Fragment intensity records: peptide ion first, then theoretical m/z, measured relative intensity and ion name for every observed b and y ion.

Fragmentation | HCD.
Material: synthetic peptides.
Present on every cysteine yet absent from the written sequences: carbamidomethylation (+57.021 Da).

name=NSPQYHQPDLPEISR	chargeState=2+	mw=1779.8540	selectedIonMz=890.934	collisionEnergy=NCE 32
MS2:
175.119 (0.06) (y1),
202.082 (0.03) (b2),
262.151 (0.04) (y2),
299.135 (0.03) (b3),
375.235 (0.07) (y3),
427.194 (0.06) (b4),
590.257 (0.06) (b5),
596.309 (0.06) (y10++),
601.330 (0.20) (y5),
677.841 (0.04) (y11++),
714.414 (0.51) (y6),
727.316 (0.14) (b6),
741.870 (0.02) (y12++),
790.397 (0.45) (y13++),
829.441 (0.04) (y7),
833.913 (0.07) (y14++),
855.374 (0.24) (b7),
926.494 (1.00) (y8),
1054.553 (0.31) (y9),
1067.454 (0.04) (b9),
1180.538 (0.03) (b10),
1191.612 (0.31) (y10),
1354.675 (0.11) (y11),
1482.734 (0.03) (y12),
1579.786 (0.03) (y13)

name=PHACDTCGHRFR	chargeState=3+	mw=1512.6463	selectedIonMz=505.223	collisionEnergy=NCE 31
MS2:
175.119 (0.03) (y1),
235.119 (0.33) (b2),
322.187 (0.01) (y2),
467.227 (0.32) (y7++),
524.741 (0.04) (y8++),
581.214 (0.02) (b5),
604.756 (0.28) (y9++),
640.275 (1.00) (y10++),
708.804 (0.25) (y11++)

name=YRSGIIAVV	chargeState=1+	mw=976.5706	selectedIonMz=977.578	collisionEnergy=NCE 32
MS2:
217.155 (0.13) (y2),
320.172 (0.69) (b2),
407.204 (0.29) (b3),
464.225 (0.15) (b4),
577.309 (0.31) (b5),
690.393 (0.50) (b6),
761.430 (0.66) (b7),
860.499 (1.00) (b8)